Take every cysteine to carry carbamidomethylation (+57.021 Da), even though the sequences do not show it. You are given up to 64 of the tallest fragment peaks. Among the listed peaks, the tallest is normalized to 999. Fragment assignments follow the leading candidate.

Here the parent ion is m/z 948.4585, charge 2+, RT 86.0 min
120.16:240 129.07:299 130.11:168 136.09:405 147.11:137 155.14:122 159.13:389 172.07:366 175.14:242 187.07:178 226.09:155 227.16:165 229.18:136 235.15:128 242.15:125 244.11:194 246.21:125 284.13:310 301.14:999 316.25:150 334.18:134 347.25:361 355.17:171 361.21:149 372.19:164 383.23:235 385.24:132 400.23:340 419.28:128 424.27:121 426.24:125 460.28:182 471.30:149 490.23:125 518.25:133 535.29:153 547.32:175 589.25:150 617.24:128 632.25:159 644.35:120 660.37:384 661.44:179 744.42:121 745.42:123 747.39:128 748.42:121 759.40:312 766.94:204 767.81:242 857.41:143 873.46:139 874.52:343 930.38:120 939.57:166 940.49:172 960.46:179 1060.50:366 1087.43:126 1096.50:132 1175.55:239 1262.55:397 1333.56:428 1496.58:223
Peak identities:
175.14 → y1 +R
246.21 → y2 +A
347.25 → y3 +T
460.28 → y4 +I
660.37 → y6 +SL
759.40 → y7 +V
874.52 → y8 +D
1060.50 → y9 +W
1175.55 → y10 +D
1262.55 → y11 +S
632.25 → y11++
1333.56 → y12 +A
1496.58 → y13 +Y
172.07 → b2 +GN
301.14 → b3 +E
400.23 → b4 +V
229.18 → y2-NH3
857.41 → y8-NH3
155.14 → b2-NH3
284.13 → b3-NH3
383.23 → b4-NH3
617.24 → b6-NH3
372.19 → a4
535.29 → a5
939.57 → prec-H2O++
136.09 → immonium Y
159.13 → immonium W
661.44 → y6 M+1
Peptide candidates:
1. GNEVYASDWDVSLITAR (99%)
Modifications: none; Elemental formula: C83H126N22O29; Theoretical neutral mass: 1894.9061 Da; Mass error: -1.9 ppm; Share of listed intensity explained: 59%; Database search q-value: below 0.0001; Organism: Salmonella phage

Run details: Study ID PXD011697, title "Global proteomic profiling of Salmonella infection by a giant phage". In terms of species, the sample is from Salmonella phage SPN3US. The sample: material: cells; medium: M9CA medium with glucose. The sample was digested using trypsin. Tandem mass spectra were obtained on Orbitrap Fusion Lumos. Low-resolution MS/MS; allow 0.5 m/z on fragment masses.